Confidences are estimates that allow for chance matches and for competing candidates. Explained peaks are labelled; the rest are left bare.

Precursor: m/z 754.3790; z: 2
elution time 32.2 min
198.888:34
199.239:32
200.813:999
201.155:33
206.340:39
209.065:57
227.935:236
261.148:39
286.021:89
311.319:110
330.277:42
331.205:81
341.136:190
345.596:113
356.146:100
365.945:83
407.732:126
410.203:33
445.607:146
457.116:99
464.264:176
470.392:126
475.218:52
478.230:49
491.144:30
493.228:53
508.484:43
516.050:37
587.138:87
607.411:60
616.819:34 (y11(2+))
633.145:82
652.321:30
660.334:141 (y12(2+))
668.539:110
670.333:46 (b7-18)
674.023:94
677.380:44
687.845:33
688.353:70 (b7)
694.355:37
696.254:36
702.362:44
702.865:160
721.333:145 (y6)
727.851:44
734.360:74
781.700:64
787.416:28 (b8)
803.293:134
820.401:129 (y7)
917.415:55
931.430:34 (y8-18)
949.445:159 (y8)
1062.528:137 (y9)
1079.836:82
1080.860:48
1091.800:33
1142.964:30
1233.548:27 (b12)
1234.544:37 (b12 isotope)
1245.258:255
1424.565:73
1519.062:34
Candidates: {"STSGLLEVSEDN[+0.9840]KK": "moderate"}
Precursor neutral mass: 1506.743 Da

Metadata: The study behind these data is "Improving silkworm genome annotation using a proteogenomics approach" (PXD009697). Derived from Bombyx mori. The proteins had been digested by trypsin. Source instrument: LTQ Orbitrap.